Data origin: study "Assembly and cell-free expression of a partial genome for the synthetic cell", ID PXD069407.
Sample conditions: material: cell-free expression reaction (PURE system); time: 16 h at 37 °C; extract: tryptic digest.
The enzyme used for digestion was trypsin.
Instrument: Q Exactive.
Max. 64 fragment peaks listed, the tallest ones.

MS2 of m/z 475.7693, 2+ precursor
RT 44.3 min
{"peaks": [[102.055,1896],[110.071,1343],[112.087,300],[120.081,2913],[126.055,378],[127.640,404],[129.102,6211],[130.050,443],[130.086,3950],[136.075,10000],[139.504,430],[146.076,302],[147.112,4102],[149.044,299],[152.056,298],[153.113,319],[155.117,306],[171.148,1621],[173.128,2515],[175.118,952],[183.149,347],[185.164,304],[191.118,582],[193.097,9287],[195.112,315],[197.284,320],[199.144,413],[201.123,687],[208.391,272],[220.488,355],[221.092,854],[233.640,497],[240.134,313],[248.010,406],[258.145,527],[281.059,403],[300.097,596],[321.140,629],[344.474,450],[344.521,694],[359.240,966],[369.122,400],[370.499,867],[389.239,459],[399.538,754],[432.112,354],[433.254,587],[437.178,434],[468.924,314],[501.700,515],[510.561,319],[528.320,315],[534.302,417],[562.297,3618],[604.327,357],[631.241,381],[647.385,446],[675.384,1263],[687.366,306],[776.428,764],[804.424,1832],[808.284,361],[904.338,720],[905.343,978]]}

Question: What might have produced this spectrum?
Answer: RLYELEK
Estimated confidence: very likely

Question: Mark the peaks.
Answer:
* 102.055 = E immonium
* 112.087 = R-NH3 immonium
* 129.102 = y1-H2O
* 130.086 = y1-NH3
* 136.075 = Y immonium
* 147.112 = y1
* 258.145 = y2-H2O
* 389.239 = y3
* 433.254 = b3
* 534.302 = a4
* 562.297 = b4
* 647.385 = a5
* 675.384 = b5
* 776.428 = a6
* 804.424 = b6

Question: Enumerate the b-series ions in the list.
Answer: b3, b4, b5 and b6.

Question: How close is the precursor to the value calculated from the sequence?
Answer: +0.8 ppm, based on a calculated m/z of 475.7689.

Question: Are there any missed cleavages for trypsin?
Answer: Number missed: 1, directly after R1.